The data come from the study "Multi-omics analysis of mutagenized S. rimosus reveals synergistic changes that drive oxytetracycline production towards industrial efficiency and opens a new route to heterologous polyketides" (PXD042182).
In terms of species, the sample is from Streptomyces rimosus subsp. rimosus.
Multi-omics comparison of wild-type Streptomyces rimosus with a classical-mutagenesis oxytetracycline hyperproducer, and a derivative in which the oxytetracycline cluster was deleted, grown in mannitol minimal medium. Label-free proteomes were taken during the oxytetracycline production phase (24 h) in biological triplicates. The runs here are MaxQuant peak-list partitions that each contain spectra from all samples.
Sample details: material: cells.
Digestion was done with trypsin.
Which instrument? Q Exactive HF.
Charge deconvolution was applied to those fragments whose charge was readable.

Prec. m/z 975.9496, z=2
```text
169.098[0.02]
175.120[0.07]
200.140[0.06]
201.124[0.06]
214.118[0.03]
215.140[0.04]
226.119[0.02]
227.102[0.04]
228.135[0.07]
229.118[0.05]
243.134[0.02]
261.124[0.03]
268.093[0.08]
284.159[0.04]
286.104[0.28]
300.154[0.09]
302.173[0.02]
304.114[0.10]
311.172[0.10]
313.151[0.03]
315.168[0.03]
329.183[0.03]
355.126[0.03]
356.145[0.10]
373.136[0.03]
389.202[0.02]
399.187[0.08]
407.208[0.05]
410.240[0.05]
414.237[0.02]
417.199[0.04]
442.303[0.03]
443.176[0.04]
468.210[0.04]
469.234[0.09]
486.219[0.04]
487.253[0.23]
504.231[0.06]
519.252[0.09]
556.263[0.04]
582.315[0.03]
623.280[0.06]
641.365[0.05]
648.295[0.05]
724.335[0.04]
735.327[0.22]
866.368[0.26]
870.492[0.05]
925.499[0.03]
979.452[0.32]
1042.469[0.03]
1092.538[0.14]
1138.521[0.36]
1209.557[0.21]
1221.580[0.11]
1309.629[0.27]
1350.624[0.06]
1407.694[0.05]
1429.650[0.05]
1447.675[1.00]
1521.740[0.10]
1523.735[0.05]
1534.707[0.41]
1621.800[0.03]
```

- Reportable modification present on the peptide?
  The answer is no.

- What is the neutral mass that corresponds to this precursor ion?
  Take the m/z, subtract 1.00728, multiply what remains by 2, and you get 1949.885 Da.

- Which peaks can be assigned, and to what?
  {"175.12": "y1", "201.12": "int. LS", "215.14": "int. TL", "227.10": "int. PE", "243.13": "int. EI", "284.16": "int. STL-H2O", "286.10": "b3-H2O", "302.17": "int. STL", "304.11": "b3", "356.15": "int. PEE", "389.20": "a4", "399.19": "b4-H2O", "417.20": "b4", "443.18": "int. SPEE", "469.23": "int. PEEI", "486.22": "b5-H2O", "504.23": "b5", "519.25": "y4", "582.32": "int. PEEIL", "648.30": "y5", "724.34": "y12 2+", "735.33": "y6", "866.37": "y7", "979.45": "y8", "1092.54": "y9", "1221.58": "y10", "1350.62": "y11", "1447.68": "y12", "1534.71": "y13"}

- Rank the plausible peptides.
  DSTLSPEEILMSESQER
Probability: 99%
Runners-up: none close

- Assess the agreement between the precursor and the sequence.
  Compared with the calculated m/z (975.9517), the error amounts to -2.1 ppm.